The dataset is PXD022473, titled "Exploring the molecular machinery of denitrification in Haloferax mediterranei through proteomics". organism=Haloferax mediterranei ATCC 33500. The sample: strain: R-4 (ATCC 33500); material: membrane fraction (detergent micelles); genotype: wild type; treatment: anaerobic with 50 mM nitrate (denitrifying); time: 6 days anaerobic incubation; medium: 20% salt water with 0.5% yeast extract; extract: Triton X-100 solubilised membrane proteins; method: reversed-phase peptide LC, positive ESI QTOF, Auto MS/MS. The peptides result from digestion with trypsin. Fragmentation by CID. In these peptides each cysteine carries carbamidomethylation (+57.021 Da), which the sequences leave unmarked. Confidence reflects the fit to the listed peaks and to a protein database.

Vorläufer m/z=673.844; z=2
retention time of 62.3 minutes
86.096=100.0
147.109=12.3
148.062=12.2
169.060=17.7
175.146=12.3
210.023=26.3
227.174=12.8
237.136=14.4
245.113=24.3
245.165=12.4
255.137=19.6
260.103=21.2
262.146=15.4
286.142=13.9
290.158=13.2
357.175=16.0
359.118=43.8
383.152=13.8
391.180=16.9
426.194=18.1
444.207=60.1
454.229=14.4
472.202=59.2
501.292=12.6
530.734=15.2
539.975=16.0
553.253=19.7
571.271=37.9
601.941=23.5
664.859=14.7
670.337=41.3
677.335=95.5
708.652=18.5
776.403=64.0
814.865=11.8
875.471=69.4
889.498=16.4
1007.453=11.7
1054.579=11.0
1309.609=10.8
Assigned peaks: y7+ (677.335); y8+ (776.403); y9+ (875.471); b4+ (359.118); b5+ (472.202); b6+ (571.271); b7+ (670.337); b2-H2O+ (169.060); a5+ (444.207); internal DGI (286.142); internal ADGI (357.175); immonium L/I (86.096)
Candidates, best first:
1. DADGIVVPGGFGSR - 90%
PTMs: none
Chemical formula: C58H91N17O20
Explained intensity: 58%
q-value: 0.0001
From protein: CTP synthase (pyrG, I3R7V9)
Position in protein: 352-365
Observed mass: 1345.673 Da